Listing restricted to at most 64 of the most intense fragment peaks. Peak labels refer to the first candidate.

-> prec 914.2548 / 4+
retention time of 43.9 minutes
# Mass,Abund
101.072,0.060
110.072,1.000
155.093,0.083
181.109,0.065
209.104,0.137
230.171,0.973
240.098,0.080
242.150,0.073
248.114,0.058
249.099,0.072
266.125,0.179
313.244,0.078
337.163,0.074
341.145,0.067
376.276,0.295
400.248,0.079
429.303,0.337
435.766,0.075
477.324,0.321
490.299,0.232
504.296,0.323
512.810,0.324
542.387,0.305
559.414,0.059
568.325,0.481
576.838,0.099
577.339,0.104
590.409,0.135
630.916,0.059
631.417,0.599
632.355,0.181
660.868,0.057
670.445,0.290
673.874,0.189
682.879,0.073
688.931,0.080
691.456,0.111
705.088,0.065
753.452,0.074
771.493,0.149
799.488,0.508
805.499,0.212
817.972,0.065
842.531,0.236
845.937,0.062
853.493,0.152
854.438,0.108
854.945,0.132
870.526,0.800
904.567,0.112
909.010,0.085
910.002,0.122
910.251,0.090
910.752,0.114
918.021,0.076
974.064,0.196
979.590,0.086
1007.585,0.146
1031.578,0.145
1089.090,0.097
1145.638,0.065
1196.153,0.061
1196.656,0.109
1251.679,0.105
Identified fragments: imm Q at 101.072, imm H at 110.072, int(AH-CO) at 181.109, int(AH) at 209.104, tag ion at 230.171, int(LQ) at 242.150, int(HQ) at 266.125, int(AHQ) at 337.163, y1 at 376.276, b5++ at 400.248, b2 at 429.303, b6++ at 435.766, y2 at 477.324, b7++ at 504.296, b3 at 542.387, b8++ at 568.325, y3 at 590.409, y7++ at 631.417, b9++ at 632.355, b4 at 670.445, b10-H2O++ at 673.874, b10++ at 682.879, y8++ at 688.931, y4 at 691.456, y9++ at 753.452, a5 at 771.493, b5 at 799.488, y5 at 805.499, y10++ at 817.972, a6 at 842.531, b13-NH3++ at 845.937, y11++ at 853.493, b6 at 870.526, y6 at 904.567, y12-NH3++ at 909.010, prec-NH3++++ at 910.002, prec-NH3++++ iso1 at 910.251, y13++ at 974.064, a7 at 979.590, b7 at 1007.585, y14++ at 1031.578, y15++ at 1089.090, y16++ at 1145.638, y17++ at 1196.153, y17++ iso1 at 1196.656, y18-NH3++ at 1251.679
Call: K[+229.1629]ALQEAHQQTLDDLQAEEDK[+229.1629]VNTLTK[+229.1629] 0.99
Modified residues: a TMT 6/10/11-plex tag on K1, a TMT 6/10/11-plex tag on K20 and a TMT 6/10/11-plex tag on K26; Chemical formula: C149[13C]12H268N39[15N]3O53; Calculated mass: 3652.9881 Da; Precursor error: +0.6 ppm

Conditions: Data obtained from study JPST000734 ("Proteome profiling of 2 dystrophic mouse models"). The sample comes from Mus musculus. Conditions of this sample: strain: C57BL/6 background; material: tibialis anterior muscle; health: mixed: healthy and Duchenne muscular dystrophy models; time: 16 weeks of age; multiplexed genotypes: wild type, mdx, mdx52 (3 mice each); fraction: IEF fraction 64. Proteolytic enzyme: trypsin. Recorded with HCD fragmentation (instrument: Q Exactive).